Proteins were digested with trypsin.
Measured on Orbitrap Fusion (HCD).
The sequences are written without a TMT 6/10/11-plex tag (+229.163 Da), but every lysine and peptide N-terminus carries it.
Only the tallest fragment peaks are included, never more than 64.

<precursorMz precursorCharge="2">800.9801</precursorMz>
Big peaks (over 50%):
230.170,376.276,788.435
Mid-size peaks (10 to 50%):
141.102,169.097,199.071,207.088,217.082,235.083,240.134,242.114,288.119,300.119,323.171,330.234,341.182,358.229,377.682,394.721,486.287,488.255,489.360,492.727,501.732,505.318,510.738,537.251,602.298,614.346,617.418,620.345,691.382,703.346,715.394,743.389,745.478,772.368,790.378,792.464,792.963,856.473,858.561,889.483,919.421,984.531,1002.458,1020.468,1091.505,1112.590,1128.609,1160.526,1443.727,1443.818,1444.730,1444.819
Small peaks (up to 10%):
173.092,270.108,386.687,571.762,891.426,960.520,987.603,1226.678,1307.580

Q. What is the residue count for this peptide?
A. Its length is 9 residues.

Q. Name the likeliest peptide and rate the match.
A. {"QQQELQQLK": 0.90}

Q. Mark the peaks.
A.
m/z 230.170: cleaved tag
m/z 330.234: a1
m/z 358.229: b1
m/z 376.276: y1
m/z 486.287: b2
m/z 489.360: y2
m/z 614.346: b3
m/z 617.418: y3
m/z 715.394: a4
m/z 743.389: b4
m/z 745.478: y4
m/z 792.464: parent-17^2
m/z 792.963: parent-17^2+i
m/z 856.473: b5
m/z 858.561: y5
m/z 984.531: b6
m/z 987.603: y6
m/z 1112.590: b7

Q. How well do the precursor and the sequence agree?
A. theoretical_mz=800.9748; error=+6.6 ppm.